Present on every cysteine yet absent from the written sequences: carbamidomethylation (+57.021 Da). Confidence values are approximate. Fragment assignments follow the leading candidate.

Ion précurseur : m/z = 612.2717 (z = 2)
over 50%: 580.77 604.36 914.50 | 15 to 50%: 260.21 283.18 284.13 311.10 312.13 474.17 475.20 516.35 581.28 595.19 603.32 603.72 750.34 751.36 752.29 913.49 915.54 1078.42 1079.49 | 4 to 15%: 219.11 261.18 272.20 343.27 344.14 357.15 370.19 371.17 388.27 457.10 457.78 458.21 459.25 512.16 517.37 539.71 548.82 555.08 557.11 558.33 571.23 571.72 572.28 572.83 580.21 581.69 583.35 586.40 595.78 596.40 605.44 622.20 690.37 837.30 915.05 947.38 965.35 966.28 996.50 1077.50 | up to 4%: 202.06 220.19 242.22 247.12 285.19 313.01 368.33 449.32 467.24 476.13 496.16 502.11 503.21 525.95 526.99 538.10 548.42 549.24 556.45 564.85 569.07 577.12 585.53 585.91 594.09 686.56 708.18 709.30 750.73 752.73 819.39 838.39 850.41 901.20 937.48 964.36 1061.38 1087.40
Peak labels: 260.21: y2 +IK, 388.27: y3 +Q, 459.25: y4 +A, 516.35: y5 +G, 750.34: y7 +M[Oxidation]S, 913.49: y8 +Y, 311.10: b2 +M[Oxidation]Y, 474.17: b3 +Y, 708.18: b5 +M[Oxidation]S, 964.36: b8 +GAQ, 1077.50: b9 +I, 242.22: y2-18, 947.38: b8-17, 283.18: a2, 603.72: precursor-18^2+
Peptide call: M[Oxidation]YYM[Oxidation]SGAQIK, secure
Molecular formula: C53H82N12O17S2; Mass error: -6.0 ppm; Bond coverage: 7 of 9; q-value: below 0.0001; From protein: Pyruvate dehydrogenase E1 component subunit beta (AB1Y20_019886, A0AB34JWF9); Species: Prymnesium parvum; Measured neutral mass: 1222.529 Da; Residues whose order the peaks leave open: M1-Y2, M4-S5

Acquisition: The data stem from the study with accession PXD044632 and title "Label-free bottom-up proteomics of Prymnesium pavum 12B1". The origin of the sample is Prymnesium parvum. Recorded for this sample: strain: 12B1; material: lyophilized cell pellet; extract: tryptic peptides (urea/SDS lysate). The digestion used trypsin. Instrument: Orbitrap Fusion (fragmentation by CID). Fragment masses are of low resolution, good to about 0.5 m/z.